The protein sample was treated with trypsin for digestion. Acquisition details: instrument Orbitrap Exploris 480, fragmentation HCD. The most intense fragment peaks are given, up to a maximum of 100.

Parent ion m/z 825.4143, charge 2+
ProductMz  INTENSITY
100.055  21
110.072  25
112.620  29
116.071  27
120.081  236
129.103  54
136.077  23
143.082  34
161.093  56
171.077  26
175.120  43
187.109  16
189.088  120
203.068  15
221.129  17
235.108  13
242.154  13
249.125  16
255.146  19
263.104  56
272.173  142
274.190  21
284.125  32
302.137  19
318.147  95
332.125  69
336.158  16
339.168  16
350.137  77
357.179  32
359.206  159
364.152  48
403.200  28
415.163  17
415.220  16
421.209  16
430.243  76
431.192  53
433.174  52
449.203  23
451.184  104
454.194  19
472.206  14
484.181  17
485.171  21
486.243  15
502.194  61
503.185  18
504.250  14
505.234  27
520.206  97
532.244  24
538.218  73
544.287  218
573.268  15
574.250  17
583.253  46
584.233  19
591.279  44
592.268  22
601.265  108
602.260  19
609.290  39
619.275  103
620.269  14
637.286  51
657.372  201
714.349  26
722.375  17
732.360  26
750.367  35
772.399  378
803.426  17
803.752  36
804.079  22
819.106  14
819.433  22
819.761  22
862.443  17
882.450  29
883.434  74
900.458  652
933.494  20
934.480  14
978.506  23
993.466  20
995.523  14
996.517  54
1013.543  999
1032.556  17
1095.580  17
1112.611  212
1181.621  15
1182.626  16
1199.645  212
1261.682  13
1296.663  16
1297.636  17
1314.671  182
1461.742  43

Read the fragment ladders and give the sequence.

The precursor appears at m/z 825.4143 with charge 2+; its neutral mass is 1648.814 Da.

y ions: C-terminus first, starting mass water plus a proton (19.018):
y1 175.120: +156.102 = R
y2 272.173: +97.053 = P
y3 359.206: +87.033 = S
y4 430.243: +71.037 = A
y5 544.287: +114.044 = N
y6 657.372: +113.085 = L/I
y7 772.399: +115.027 = D
y8 900.458: +128.059 = Q
y9 1013.543: +113.085 = L/I
y10 1112.611: +99.068 = V
y11 1199.645: +87.034 = S
y12 1314.671: +115.026 = D
y13 1461.742: +147.071 = F
From the final y ion to the whole peptide (MH+): 188.08 = maybe G + M, or S + T; order not shown

Reading from the N-terminal end, the b series starts at a proton (1.007):
b2 189.088: +188.081 = maybe G + M, or S + T; order not shown
b3 336.158: +147.070 = F
b4 451.184: +115.026 = D
b5 538.218: +87.034 = S
b6 637.286: +99.068 = V
b7 750.367: +113.081 = L/I
b9 993.466: +243.099 = maybe D + Q, or E + N, or G + W; order not shown

The steps fix [188.081]FDSVLQDLNASPR, where a mass stands for residues that they leave open. Read L as L or I.

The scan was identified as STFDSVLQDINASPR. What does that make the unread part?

ST weighs 188.080, for the gap of 188.081.
Whole peptide: calculated 1648.806 Da, measured 1648.814.

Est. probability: 0.99
Ions assigned: y1+ (175.120); y2+ (272.173); y3+ (359.206); y4+ (430.243); y5+ (544.287); y6+ (657.372); y7+ (772.399); y8+ (900.458); y9+ (1013.543); y10+ (1112.611); y11+ (1199.645); y12+ (1314.671); y13+ (1461.742); b2+ (189.088); b3+ (336.158); b4+ (451.184); b5+ (538.218); b6+ (637.286); b7+ (750.367); b9+ (993.466); y2-NH3+ (255.146); y8-H2O+ (882.450); y8-NH3+ (883.434); y9-H2O+ (995.523); y9-NH3+ (996.517); y10-NH3+ (1095.580); y11-NH3+ (1182.626); y12-H2O+ (1296.663); y12-NH3+ (1297.636); y13-H2O++ (722.375); b2-H2O+ (171.077); b3-H2O+ (318.147); b4-H2O+ (433.174); b5-H2O+ (520.206); b6-H2O+ (619.275); b7-H2O+ (732.360); a2+ (161.093); a6+ (609.290); int. SV (187.109); int. DS (203.068); int. TF-CO (221.129); int. FD-CO (235.108); int. TF (249.125); int. FD (263.104); int. DSV-H2O (284.125); int. DSV (302.137); int. FDS-H2O (332.125); int. FDS (350.137); int. LQD (357.179); int. TFD (364.152); int. DSVL (415.220); int. FDSV (449.203); imm F (120.081)